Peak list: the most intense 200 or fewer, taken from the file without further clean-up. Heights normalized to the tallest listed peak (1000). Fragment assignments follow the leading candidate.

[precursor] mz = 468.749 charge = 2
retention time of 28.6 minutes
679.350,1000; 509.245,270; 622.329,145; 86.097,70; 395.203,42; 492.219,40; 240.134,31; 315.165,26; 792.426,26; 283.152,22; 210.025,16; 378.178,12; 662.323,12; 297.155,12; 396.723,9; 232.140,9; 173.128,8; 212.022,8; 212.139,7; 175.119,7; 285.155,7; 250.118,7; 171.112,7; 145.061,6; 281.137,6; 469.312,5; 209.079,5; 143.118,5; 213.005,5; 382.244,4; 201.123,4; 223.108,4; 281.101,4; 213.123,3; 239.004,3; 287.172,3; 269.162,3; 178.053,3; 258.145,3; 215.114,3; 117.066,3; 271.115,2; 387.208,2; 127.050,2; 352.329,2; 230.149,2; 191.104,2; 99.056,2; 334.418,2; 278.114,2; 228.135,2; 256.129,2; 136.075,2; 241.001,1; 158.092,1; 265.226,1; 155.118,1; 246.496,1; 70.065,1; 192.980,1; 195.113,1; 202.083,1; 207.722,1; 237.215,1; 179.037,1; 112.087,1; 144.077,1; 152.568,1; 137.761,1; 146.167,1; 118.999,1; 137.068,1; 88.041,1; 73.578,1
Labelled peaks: 86.097 [imm(L/I)], 112.087 [imm(R-NH3)], 117.066 [a2], 127.050 [b2-H2O], 136.075 [imm(Y)], 143.118 [int(IG-CO)], 145.061 [b2], 158.092 [y1-NH3], 171.112 [int(IG)], 173.128 [int(SI-CO)], 175.119 [y1], 201.123 [int(SI)], 215.114 [y2-NH3], 228.135 [int(IN)], 230.149 [a3], 232.140 [y2], 240.134 [b3-H2O], 250.118 [int(NY-CO)], 258.145 [b3], 278.114 [int(NY)], 285.155 [int(GIN)], 287.172 [a4], 297.155 [b4-H2O], 315.165 [b4], 378.178 [y3-NH3], 395.203 [y3], 396.723 [y7²⁺], 492.219 [y4-NH3], 509.245 [y4], 622.329 [y5], 662.323 [y6-NH3], 679.350 [y6], 792.426 [y7]
Peptide candidates: {"GSIGINYGR": "99%"}
Elemental formula: C40H65N13O13
Calculated mass: 935.4825 Da
Cleavages seen: 7 of 8
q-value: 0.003
Precursor neutral mass: 935.483 Da
Termini: one end was not made by the enzyme
Order not shown by the fragments: G1-S2

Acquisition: Digestion was done with trypsin. Analysis was carried out on Q Exactive.